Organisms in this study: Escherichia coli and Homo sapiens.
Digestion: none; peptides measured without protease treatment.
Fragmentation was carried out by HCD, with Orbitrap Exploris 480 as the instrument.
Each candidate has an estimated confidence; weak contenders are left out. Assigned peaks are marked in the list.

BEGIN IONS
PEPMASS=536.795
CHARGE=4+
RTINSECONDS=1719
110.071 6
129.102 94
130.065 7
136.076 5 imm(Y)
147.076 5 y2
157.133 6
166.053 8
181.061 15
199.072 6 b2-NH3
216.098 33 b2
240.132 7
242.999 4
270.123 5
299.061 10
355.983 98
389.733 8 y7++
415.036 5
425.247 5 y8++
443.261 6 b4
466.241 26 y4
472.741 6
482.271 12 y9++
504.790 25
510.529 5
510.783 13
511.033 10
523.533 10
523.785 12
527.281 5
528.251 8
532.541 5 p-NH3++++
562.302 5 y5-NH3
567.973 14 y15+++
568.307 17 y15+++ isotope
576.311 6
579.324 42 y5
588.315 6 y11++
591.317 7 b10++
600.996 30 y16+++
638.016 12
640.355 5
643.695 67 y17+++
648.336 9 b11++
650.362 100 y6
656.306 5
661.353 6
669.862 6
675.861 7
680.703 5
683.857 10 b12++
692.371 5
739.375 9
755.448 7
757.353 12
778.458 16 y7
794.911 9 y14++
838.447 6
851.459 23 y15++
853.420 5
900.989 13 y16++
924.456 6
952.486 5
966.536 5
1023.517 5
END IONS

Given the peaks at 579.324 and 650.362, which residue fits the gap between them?
Here the gap is 71.038, a match for alanine (A) with its residue mass of 71.037.

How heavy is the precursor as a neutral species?
2143.151 Da. Working: subtract the proton mass 1.00728 from the m/z, then multiply by 4.

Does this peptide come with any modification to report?
No reportable modification.

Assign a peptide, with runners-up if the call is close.
1. SQKVLERQPDNAKALYRAG (confidence 99%)